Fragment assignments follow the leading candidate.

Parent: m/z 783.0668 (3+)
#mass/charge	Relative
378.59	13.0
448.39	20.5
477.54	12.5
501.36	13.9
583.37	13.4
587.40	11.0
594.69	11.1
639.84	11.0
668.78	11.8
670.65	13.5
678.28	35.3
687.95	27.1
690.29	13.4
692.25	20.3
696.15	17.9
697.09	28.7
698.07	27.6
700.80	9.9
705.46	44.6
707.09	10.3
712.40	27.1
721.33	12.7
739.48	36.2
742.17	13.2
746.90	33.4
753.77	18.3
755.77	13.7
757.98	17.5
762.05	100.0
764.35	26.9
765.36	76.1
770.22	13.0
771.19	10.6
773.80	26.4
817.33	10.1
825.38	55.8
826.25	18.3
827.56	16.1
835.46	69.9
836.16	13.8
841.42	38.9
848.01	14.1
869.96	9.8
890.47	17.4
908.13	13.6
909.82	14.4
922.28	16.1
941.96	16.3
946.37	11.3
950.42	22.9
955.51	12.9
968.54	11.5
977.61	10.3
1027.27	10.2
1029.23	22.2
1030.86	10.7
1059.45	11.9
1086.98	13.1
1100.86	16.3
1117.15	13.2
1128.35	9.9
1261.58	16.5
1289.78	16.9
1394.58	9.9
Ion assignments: 448.39 -> y4, 678.28 -> y6 +DD, 825.38 -> y7 +F, 753.77 -> y14^2, 742.17 -> b6, 841.42 -> b7 +V, 705.46 -> b13^2, 762.05 -> b14^2 +L, 835.46 -> b15^2 +F, 950.42 -> b17^2 +DD, 826.25 -> y7 M+1
ID: RDEDLLVLPTDAALFDDPGFK (0.90)
PTMs: none | Formula: C106H163N25O35 | Precursor mass error: +1.8 ppm | Share of listed intensity explained: 33% | Bond coverage: 6 of 20 | Protein's organism: Ceratopteris richardii | Neutral mass: 2346.179 Da | Order not shown by the fragments: R1-L6, L8-A13, P18-K21

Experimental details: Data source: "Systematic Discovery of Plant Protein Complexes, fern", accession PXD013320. This sample is of Ceratopteris richardii origin. Recorded for this sample: run type: fraction series; material: frond extract; extract: native extract, size exclusion chromatography. For digestion, trypsin was used. The instrument used was Orbitrap Fusion. Expect fragment mass errors of up to 0.5 m/z.